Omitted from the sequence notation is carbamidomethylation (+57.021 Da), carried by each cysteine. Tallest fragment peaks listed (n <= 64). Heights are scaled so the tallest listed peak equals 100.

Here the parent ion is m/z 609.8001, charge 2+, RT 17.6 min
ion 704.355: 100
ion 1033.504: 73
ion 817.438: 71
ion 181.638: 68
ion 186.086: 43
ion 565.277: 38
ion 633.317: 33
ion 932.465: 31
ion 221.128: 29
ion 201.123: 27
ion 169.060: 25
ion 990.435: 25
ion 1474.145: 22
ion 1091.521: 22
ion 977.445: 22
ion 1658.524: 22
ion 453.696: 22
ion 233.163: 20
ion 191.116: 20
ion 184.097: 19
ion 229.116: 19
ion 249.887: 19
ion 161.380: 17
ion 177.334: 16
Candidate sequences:
  ANTDLANSDGLK | 0.90
Bond coverage: 5 of 11 | Protein match: Vacuolar protein sorting-associated protein 1 (VPS1, P21576) | Protein's organism: Saccharomyces cerevisiae | Peptide ends: one end was not made by the enzyme | Residues the ladder does not order: A1-N2, N7-K12
Ions assigned: y(6) = 633.317, y(7) = 704.355, y(8) = 817.438, y(9) = 932.465, y(10) = 1033.504, b(2) = 186.086, y(11)-18^2 = 565.277, b(2)-17 = 169.060, int DL-28 = 201.123, int DL = 229.116

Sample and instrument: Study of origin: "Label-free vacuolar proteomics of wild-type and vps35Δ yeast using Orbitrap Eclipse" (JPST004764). The specimen is from Saccharomyces cerevisiae. Vacuole isolation from stationary-phase cells; digestion with the Preomics iST kit; label-free DDA on an Orbitrap Eclipse with FAIMS (-45/-65 V); Proteome Discoverer search against UniProt yeast, 1% FDR. Conditions of this sample: strain: BY4741; material: isolated vacuoles; genotype: wild type; time: stationary phase. enzyme=trypsin. The instrument in this experiment was Orbitrap Eclipse; ions were fragmented by HCD.